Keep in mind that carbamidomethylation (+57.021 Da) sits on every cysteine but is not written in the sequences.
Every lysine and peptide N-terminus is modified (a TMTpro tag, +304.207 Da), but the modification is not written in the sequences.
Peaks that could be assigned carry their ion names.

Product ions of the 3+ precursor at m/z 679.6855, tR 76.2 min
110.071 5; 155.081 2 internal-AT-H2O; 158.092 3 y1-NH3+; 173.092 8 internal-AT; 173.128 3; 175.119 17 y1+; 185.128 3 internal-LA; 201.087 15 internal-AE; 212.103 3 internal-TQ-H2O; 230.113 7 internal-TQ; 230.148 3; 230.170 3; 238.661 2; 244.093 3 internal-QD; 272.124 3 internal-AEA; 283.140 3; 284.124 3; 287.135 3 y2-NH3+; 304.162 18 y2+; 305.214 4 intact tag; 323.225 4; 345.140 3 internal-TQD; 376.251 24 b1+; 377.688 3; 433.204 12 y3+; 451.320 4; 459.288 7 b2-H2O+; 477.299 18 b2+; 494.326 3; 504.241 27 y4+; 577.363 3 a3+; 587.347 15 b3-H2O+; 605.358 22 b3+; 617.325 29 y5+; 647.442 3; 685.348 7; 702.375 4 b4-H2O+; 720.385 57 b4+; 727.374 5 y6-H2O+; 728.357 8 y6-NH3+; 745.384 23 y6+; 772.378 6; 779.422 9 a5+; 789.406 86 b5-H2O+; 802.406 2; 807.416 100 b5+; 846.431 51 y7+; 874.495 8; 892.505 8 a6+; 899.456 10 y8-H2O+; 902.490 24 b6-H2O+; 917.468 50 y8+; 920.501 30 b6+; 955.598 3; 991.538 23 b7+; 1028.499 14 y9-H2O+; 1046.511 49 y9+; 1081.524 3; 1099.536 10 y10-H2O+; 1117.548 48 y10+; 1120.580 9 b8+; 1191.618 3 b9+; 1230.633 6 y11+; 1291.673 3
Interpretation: ATQDSLAEATQLAEER (confidence 0.99)
Calculated mass: 2036.0347 Da; Share of listed intensity explained: 93%; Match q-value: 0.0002; Order not fixed by the main ion series: none

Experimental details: Species: Rattus norvegicus. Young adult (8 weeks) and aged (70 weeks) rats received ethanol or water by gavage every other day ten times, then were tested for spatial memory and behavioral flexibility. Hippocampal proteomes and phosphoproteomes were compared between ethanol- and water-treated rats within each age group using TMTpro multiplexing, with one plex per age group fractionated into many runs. The sample: material: hippocampus; time: young adult (8 weeks old at start); tmt mix: ethanol gavage and water gavage rats; fraction: 8. Digest: trypsin. Data acquired on Q Exactive HF.